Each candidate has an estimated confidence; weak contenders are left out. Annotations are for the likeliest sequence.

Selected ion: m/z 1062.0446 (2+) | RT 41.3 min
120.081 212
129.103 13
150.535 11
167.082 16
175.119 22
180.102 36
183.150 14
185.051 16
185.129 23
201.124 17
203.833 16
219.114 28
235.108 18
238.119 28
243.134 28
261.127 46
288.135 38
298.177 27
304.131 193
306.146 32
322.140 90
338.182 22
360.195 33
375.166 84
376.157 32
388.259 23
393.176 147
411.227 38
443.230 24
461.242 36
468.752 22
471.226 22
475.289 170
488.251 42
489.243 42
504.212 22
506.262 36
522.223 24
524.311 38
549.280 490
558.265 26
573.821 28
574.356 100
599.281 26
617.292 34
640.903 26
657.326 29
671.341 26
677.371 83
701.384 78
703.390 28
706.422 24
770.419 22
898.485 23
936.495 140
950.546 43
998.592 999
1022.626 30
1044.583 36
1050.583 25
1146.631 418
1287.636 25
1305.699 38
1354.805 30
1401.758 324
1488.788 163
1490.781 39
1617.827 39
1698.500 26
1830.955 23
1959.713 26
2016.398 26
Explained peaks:
175.12 → y1 +R
338.18 → y2 +Y
549.28 → y4 +PN
677.37 → y5 +K
936.50 → y8 +STA
1146.63 → y10 +PI
573.82 → y10++
1401.76 → y13 +PSA
701.38 → y13++
1488.79 → y14 +S
1617.83 → y15 +E
322.14 → b3 +SSF
393.18 → b4 +A
506.26 → b5 +L
304.13 → b3-H2O
375.17 → b4-H2O
488.25 → b5-H2O
617.29 → b6-H2O
185.13 → internal-AL
201.12 → internal-IS
219.11 → internal-FA
235.11 → internal-SF
243.13 → internal-LE
288.14 → internal-SFA-H2O
298.18 → internal-PIS
306.15 → internal-SFA
461.24 → internal-FALE
120.08 → immonium F
Putative IDs:
- SSFALESPSAPISTAKPNYR (prob. 99%)
PTMs: none
Monoisotopic mass: 2122.0695 Da
Precursor error: +2.4 ppm
Protein: Pro-interleukin-16 (IL16, Q14005)
Taxon: Homo sapiens
Residues whose order the peaks leave open: S1-F3, P8-A10, P11-I12, S13-A15, P17-N18

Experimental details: The sample was taken from Homo sapiens. The fragments were produced by HCD.